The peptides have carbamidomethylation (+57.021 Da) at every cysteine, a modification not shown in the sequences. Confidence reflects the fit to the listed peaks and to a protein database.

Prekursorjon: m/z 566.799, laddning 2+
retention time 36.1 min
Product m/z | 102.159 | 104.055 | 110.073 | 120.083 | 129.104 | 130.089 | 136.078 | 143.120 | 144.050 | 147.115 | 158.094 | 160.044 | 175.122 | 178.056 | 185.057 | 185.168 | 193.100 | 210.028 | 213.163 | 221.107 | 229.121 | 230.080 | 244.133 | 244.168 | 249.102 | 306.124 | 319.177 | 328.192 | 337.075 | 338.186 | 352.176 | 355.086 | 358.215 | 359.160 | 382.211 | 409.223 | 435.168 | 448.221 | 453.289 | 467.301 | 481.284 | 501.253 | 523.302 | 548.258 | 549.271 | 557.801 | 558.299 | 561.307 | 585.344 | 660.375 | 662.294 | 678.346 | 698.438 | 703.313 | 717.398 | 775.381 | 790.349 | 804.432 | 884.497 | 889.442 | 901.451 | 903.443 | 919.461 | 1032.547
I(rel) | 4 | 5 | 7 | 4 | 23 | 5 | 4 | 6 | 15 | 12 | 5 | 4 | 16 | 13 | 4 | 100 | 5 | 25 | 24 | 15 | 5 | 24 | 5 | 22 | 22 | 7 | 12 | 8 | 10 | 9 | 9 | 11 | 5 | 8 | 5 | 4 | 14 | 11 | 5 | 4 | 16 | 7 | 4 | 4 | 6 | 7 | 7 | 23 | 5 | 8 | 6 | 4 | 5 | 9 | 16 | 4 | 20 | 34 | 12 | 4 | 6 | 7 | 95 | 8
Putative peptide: (pyro)-QHGELNLNPK (almost certain)
Modified residues: cyclisation to pyroglutamate on the N-terminus; Chemical formula: C49H77N15O16; Theoretical neutral mass: 1131.5673 Da; Matched intensity: 21%; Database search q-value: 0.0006; From protein: Chromosomal replication initiator protein DnaA (dnaA, A0A1D2KLJ2); Protein's organism: Brochothrix thermosphacta; Residues the ladder does not order: Q1-H2
Ion assignments:
| m/z | ion |
|---|---|
| 129.104 | y_1-H2O |
| 244.168 | y_2 |
| 249.102 | b_2 |
| 221.107 | a_2 |
| 435.168 | b_4 |
| 147.115 | y_1 |
| 884.497 | y_8 |
| 110.073 | immonium H |
| 306.124 | b_3 |
| 662.294 | b_6 |
| 698.438 | y_6 |
| 453.289 | y_4-H2O |
| 585.344 | y_5 |
| 358.215 | y_3 |
| 130.089 | y_1-NH3 |
| 548.258 | b_5 |
| 775.381 | b_7 |
Probable co-eluting peptide: VIDSGVIEGSR, 2+, precursor 566.32. Ions: y_1 175.122, b_2 213.163, y_3 319.177, b_3 328.192, y_4 448.221, y_5 561.307, y_6 660.375, y_7 717.398, y_8 804.432, y_9 919.461, y_10 1032.547

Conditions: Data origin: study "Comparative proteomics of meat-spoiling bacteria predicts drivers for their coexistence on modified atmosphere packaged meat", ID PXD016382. Experimental condition: material: bacterial cells; medium: meat simulation medium; time: exponential growth phase. Digested with trypsin. The instrument was Q Exactive HF-X, and the fragmentation method was HCD.